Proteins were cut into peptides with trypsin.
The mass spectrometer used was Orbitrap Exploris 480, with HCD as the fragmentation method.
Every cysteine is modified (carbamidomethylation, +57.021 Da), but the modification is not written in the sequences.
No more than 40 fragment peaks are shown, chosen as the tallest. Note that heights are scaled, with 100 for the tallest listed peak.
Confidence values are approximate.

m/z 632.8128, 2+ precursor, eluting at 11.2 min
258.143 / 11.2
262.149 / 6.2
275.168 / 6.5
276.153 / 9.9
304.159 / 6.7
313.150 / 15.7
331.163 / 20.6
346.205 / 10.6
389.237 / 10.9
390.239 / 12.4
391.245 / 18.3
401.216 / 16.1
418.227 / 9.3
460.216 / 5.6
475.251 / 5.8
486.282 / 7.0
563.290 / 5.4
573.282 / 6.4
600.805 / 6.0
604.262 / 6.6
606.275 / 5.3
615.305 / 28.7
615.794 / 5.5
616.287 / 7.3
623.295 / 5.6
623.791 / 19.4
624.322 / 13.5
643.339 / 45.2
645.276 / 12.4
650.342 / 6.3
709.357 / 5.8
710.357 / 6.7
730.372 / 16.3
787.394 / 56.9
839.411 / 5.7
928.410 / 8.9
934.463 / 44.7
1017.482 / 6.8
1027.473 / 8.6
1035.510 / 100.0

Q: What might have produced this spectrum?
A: TQTFGSPAEAQK - confident

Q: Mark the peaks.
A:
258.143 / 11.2 [y2-NH3]
262.149 / 6.2 [n/a]
275.168 / 6.5 [y2]
276.153 / 9.9 [n/a]
304.159 / 6.7 [n/a]
313.150 / 15.7 [b3-H2O]
331.163 / 20.6 [b3]
346.205 / 10.6 [y3]
389.237 / 10.9 [n/a]
390.239 / 12.4 [n/a]
391.245 / 18.3 [n/a]
401.216 / 16.1 [n/a]
418.227 / 9.3 [n/a]
460.216 / 5.6 [b4-H2O]
475.251 / 5.8 [y4]
486.282 / 7.0 [n/a]
563.290 / 5.4 [n/a]
573.282 / 6.4 [y11-H2O²⁺]
600.805 / 6.0 [n/a]
604.262 / 6.6 [n/a]
606.275 / 5.3 [n/a]
615.305 / 28.7 [n/a]
615.794 / 5.5 [n/a]
616.287 / 7.3 [n/a]
623.295 / 5.6 [n/a]
623.791 / 19.4 [n/a]
624.322 / 13.5 [n/a]
643.339 / 45.2 [y6]
645.276 / 12.4 [n/a]
650.342 / 6.3 [n/a]
709.357 / 5.8 [n/a]
710.357 / 6.7 [n/a]
730.372 / 16.3 [y7]
787.394 / 56.9 [y8]
839.411 / 5.7 [n/a]
928.410 / 8.9 [n/a]
934.463 / 44.7 [y9]
1017.482 / 6.8 [n/a]
1027.473 / 8.6 [n/a]
1035.510 / 100.0 [y10]